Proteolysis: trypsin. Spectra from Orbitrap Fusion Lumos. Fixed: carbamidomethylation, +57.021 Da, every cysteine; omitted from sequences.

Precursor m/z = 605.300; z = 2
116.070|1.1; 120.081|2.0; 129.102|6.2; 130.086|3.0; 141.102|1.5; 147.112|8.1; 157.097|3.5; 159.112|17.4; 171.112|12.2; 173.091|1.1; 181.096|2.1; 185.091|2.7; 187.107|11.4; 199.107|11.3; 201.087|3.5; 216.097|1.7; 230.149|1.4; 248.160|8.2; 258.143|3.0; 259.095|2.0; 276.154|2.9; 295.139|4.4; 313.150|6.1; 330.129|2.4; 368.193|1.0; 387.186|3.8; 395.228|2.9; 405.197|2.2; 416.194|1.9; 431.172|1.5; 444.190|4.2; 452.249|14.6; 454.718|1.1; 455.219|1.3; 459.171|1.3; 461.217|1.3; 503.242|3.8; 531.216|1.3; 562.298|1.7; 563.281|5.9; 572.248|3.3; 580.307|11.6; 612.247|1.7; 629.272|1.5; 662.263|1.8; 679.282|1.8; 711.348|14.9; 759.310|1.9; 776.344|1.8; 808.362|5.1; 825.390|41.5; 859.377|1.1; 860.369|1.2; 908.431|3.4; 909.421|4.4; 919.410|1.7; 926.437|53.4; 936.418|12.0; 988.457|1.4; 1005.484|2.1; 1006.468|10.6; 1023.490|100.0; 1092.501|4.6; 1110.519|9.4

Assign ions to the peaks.
immonium F at 120.081, y_1-H2O at 129.102, y_1-NH3 at 130.086, y_1 at 147.112, int. SP-CO at 157.097, a_2 at 159.112, int. PT-CO at 171.112, int. PT-H2O at 181.096, int. SP at 185.091, b_2 at 187.107, int. PT at 199.107, int. TN at 216.097, y_2-H2O at 230.149, y_2 at 248.160, int. PTN-H2O at 295.139, int. PTN at 313.150, y_3 at 395.228, int. NMQG at 431.172, int. PTNM at 444.190, y_4 at 452.249, y_8-H2O^2 at 454.718, y_8-H2O^2+i at 455.219, y_9-H2O^2 at 503.242, y_5-H2O at 562.298, y_5-NH3 at 563.281, int. PTNMQ at 572.248, y_5 at 580.307, int. PTNMQG at 629.272, y_6 at 711.348, y_7-NH3 at 808.362, y_7 at 825.390, y_8-H2O at 908.431, y_8 at 926.437, y_9-H2O at 1005.484, y_9-NH3 at 1006.468, y_9 at 1023.490, y_10 at 1110.519

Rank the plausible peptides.
VSPTNMQGFTK (0.99)

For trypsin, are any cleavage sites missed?
No, none.

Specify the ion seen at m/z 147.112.
The ion y_1 gives the peak at m/z 147.112; it corresponds to the last residue (K), charge 1+.

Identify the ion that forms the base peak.
m/z 1023.490 is assigned as y_9, that is, the last 9 residues (PTNMQGFTK), charge 1+.

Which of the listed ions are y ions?
y1, y2, y3, y4, y5, y6, y7, y8, y9 and y10.